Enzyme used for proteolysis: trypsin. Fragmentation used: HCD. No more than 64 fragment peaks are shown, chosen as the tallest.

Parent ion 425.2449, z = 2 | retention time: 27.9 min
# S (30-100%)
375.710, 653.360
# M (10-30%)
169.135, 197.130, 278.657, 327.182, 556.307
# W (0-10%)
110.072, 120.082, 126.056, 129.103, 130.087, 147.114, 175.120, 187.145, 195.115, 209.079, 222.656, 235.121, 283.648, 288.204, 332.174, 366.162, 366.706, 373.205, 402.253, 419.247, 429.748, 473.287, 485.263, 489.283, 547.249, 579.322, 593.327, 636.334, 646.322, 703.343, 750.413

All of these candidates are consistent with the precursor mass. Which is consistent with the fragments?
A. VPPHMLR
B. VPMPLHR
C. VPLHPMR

Final answer: A, VPPHMLR. The b and y ion matches total 10 for A, 6 for B and 6 for C.

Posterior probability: 99%
Ion assignments: 110.072 is imm H, 169.135 is a2, 175.120 is y1, 195.115 is internal-PP, 197.130 is b2, 235.121 is internal-PH, 278.657 is y4++, 288.204 is y2, 327.182 is y5++, 332.174 is internal-PPH, 366.162 is internal-PHM, 375.710 is y6++, 419.247 is y3, 556.307 is y4, 636.334 is y5-NH3, 653.360 is y5, 750.413 is y6